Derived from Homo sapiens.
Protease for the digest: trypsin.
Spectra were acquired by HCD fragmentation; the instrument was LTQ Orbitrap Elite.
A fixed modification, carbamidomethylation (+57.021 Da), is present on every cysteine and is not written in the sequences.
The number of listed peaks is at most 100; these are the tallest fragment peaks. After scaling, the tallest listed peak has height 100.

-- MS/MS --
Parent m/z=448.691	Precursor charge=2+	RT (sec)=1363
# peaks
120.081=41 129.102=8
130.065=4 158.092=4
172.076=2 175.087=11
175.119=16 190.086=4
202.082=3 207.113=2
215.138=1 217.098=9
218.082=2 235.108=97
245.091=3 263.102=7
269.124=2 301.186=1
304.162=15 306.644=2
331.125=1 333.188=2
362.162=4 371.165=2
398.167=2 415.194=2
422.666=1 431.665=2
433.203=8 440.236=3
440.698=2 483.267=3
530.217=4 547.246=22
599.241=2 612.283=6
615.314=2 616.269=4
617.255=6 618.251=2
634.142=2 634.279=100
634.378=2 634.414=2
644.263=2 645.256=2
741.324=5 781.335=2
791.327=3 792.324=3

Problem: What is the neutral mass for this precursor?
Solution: 895.367 Da, from (m/z − 1.00728) × 2.

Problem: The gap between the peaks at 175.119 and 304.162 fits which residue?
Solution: Observed 129.043, residue mass 129.043, matched to glutamate (E).

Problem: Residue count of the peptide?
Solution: The peptide is 7 residues long.

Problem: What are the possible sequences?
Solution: DFSNEER (very high)

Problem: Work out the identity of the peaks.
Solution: imm. F 120.081, y1-NH3 158.092, y1 175.119, int(SN) 202.082, a2 235.108, b2-H2O 245.091, b2 263.102, y2 304.162, int(SNE) 331.125, y3-H2O 415.194, y3 433.203, y4-NH3 530.217, y4 547.246, y5-H2O 616.269, y5-NH3 617.255, y5 634.279

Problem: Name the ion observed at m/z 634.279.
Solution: The identity of the m/z 634.279 peak is y5: the last 5 residues (SNEER), charge 1+.

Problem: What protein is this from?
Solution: Complement C1s subcomponent (C1S, P09871), residues 113 to 119; it is shared, with other genes numbering 1.

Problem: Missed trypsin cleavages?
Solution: Zero missed sites.

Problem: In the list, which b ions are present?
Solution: b2.